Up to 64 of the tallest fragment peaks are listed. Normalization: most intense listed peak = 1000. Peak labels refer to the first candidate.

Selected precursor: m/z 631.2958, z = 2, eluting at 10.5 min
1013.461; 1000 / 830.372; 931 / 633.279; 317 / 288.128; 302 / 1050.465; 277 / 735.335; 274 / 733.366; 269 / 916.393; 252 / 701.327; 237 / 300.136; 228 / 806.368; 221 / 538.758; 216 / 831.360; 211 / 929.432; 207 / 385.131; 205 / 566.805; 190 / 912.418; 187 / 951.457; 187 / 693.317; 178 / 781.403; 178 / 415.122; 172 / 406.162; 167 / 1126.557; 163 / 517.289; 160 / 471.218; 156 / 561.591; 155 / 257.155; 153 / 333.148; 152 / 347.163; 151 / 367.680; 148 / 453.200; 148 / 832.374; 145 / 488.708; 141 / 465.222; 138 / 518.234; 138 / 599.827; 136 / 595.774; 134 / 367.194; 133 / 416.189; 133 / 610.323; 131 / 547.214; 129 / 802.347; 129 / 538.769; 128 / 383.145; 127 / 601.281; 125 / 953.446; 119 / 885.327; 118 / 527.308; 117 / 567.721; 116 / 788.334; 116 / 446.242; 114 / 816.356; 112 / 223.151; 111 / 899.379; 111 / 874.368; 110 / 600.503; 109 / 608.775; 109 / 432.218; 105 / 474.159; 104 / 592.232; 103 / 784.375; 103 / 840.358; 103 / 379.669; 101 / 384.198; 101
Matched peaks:
| m/z | ion |
|---|---|
| 333.148 | b3 |
| 347.163 | y6^2 |
| 384.198 | FVH internal |
| 432.218 | b4 |
| 465.222 | y8^2 |
| 538.758 | y9^2 |
| 595.774 | y10^2 |
| 693.317 | y6 |
| 830.372 | y7 |
| 899.379 | b8-NH3 |
| 912.418 | y8-NH3 |
| 916.393 | b8 |
| 929.432 | y8 |
Candidate: ANFVHMDTAQK, firm, 99%
Modified residues: none | Share of listed intensity explained: 24% | Bonds covered: 6 of 10 | Observed mass: 1260.577 Da | Termini: one end was not made by the enzyme

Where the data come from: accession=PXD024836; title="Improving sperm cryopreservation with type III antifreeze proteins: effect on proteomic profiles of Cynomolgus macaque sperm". Recorded for this sample: organism: Macaca fascicularis; material: sperm. Proteolysis: trypsin. Acquired on timsTOF Pro.